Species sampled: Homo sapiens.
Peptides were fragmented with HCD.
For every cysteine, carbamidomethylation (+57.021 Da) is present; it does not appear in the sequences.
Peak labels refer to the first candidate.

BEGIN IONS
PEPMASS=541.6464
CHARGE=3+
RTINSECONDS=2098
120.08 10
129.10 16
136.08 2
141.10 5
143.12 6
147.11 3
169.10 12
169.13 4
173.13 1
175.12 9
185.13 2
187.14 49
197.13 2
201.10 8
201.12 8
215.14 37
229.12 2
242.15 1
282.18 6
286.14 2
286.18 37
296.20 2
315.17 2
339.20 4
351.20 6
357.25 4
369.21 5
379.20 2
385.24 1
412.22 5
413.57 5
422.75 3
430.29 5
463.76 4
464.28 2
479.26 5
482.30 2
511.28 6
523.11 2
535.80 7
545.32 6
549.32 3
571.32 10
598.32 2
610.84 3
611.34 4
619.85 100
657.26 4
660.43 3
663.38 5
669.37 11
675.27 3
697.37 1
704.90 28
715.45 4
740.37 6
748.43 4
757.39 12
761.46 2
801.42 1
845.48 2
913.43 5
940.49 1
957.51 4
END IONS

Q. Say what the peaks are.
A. 175.12 -> y1 | 430.29 -> y3 | 545.32 -> y4 | 757.39 -> y6 | 379.20 -> y6^2+ | 957.51 -> y8 | 479.26 -> y8^2+ | 535.80 -> y9^2+ | 571.32 -> y10^2+ | 619.85 -> y11^2+ | 704.90 -> y13^2+ | 215.14 -> b2 | 286.18 -> b3 | 385.24 -> b4 | 482.30 -> b5 | 740.37 -> y6-NH3 | 940.49 -> y8-NH3 | 610.84 -> y11-H2O^2+ | 611.34 -> y11-NH3^2+ | 197.13 -> b2-H2O | 187.14 -> a2 | 357.25 -> a4 | 141.10 -> PA-CO internal | 169.10 -> PA internal | 173.13 -> IS-CO internal | 185.13 -> LA internal | 201.12 -> IS internal | 282.18 -> PAI internal | 339.20 -> AVPA internal | 369.21 -> PAIS internal

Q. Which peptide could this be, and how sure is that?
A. TLAVPAISLPDDVRR (confidence 0.99)

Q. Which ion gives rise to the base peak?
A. That peak, m/z 619.85, is y11^2+: the last 11 residues (PAISLPDDVRR), charge 2+.

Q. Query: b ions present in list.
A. b2, b3, b4 and b5.

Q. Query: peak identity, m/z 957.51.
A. The peak at m/z 957.51 is the ion y8, which here means the last 8 residues (SLPDDVRR), charge 1+.

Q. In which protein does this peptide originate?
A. DNA (cytosine-5)-methyltransferase 1 (DNMT1, P26358), residues 12 to 26.